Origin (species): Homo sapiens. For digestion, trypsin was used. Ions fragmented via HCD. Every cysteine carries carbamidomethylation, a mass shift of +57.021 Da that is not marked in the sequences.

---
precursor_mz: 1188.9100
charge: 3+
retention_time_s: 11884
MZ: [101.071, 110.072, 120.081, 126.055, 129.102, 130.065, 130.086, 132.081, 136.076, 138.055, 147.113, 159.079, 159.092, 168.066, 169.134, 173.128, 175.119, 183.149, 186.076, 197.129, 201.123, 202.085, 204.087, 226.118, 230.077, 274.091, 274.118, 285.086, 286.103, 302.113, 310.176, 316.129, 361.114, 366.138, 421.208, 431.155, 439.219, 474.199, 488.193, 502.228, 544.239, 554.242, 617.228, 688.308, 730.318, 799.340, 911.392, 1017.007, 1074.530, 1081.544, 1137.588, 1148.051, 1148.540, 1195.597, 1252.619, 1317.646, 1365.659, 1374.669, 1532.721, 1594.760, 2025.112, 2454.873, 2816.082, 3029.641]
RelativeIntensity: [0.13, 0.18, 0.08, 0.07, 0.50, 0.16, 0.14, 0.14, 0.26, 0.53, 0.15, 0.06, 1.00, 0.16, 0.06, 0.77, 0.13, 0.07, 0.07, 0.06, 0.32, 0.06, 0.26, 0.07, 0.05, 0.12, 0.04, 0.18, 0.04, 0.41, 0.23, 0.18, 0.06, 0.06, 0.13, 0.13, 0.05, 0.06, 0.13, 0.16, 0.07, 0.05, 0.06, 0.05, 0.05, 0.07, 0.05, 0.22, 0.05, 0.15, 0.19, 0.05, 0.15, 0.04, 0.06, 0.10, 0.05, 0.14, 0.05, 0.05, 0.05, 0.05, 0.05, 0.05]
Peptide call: TVWDWELMN(+0.98)DIKPIWQRPSKEVEEDEYK
Conf.: 50%
Also possible: TVWDWELMNDIKPIWQRPSKEVEEDEYK as its M+1 isotope (30%); TVWDWELMNDIKPIWQ(+0.98)RPSKEVEEDEYK (10%)
From protein: Endoplasmin (HSP90B1, P14625)
Species: Homo sapiens
Observed mass: 3563.708 Da
Ions assigned, taking the likeliest candidate: 159.092 W immonium, 173.128 a2, 129.102 y1-H2O, 302.113 internal WD, 201.123 b2, 136.076 Y immonium, 310.176 y2, 1017.007 y16++, 1137.588 y18++, 316.129 internal WE, 502.228 b4, 147.113 y1, 1374.669 y22++, 130.086 y1-NH3, 431.155 internal DWE, 421.208 y3-H2O, 488.193 internal WDW, 101.071 Q immonium, 799.340 b6-H2O, 544.239 internal DWEL, 1252.619 y20++, 1365.659 y22-H2O++, 554.242 y4, 911.392 y7, 1532.721 b12, 688.308 b5, 439.219 y3, 274.118 internal WD-CO